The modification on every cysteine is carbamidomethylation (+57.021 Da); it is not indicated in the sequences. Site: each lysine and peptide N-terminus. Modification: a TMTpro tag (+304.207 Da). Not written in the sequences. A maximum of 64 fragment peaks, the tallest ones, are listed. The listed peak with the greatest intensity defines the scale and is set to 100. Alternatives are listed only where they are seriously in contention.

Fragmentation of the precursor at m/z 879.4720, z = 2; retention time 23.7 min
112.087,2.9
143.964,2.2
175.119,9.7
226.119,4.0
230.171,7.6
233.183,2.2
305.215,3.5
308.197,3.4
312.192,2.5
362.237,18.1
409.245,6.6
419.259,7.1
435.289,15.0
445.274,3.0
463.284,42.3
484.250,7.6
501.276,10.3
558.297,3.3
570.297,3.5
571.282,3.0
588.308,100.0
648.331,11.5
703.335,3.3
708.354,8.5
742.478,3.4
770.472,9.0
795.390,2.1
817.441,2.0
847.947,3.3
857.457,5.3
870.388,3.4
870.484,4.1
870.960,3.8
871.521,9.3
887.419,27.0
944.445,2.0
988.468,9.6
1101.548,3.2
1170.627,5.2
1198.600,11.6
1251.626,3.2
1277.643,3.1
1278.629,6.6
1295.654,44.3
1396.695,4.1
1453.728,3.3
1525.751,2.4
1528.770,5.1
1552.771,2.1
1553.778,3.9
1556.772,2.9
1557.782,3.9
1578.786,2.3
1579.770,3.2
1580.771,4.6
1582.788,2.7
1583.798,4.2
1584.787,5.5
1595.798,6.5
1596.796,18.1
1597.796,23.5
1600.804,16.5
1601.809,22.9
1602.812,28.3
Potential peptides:
* GTPPLTPSDSPQTR [99%]
Modified residues: only the fixed ones; Molecular formula: C69[13C]7H125N19[15N]2O26; Monoisotopic mass: 1756.9280 Da; Mass error: +0.8 ppm; Share of listed intensity explained: 65%; Cleavages seen: 10 of 13; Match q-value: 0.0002; From protein: Zinc finger CCHC domain-containing protein 8 (ZCCHC8, Q6NZY4); Precursor neutral mass: 1756.929 Da
Peak labels:
112.087  imm. R-17
175.119  y1
226.119  int PQ
305.215  whole tag
308.197  int PPL
312.192  int PLT
362.237  b1
409.245  int TPPL
435.289  a2
445.274  b2-18
463.284  b2
484.250  y4-17
501.276  y4
570.297  y5-18
571.282  y5-17
588.308  y5
648.331  y12(2+)
703.335  y6
742.478  a5
770.472  b5
870.388  y8-17
870.960  p-17(2+)
871.521  b6
887.419  y8
988.468  y9
1101.548  y10
1170.627  b9
1198.600  y11
1277.643  y12-18
1278.629  y12-17
1295.654  y12
1396.695  y13

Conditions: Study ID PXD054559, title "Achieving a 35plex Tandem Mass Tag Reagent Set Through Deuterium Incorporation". The biological material was derived from Homo sapiens. Sample details: material: cells. Digest: trypsin. The experiment used HCD for fragmentation.